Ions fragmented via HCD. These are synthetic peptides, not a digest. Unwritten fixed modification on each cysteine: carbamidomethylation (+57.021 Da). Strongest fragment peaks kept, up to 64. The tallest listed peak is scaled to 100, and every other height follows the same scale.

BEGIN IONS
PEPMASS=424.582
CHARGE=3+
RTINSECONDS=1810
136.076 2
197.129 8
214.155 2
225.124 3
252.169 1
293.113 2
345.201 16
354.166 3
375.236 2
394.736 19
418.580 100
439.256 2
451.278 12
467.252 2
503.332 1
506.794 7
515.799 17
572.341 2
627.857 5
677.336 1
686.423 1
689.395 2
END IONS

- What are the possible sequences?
  QLEIVGEKLSR
Posterior probability: 99%

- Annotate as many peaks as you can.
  {"214.155": "a2", "225.124": "b2-NH3", "252.169": "y4²⁺", "345.201": "y6²⁺", "354.166": "b3-NH3", "375.236": "y3", "394.736": "y7²⁺", "418.580": "prec-H2O³⁺", "451.278": "y8²⁺", "467.252": "b4-NH3", "503.332": "y4", "506.794": "y9-H2O²⁺", "515.799": "y9²⁺", "572.341": "y10²⁺", "689.395": "y6"}

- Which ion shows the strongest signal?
  The ion prec-H2O³⁺ accounts for m/z 418.580: the whole peptide after loss of water.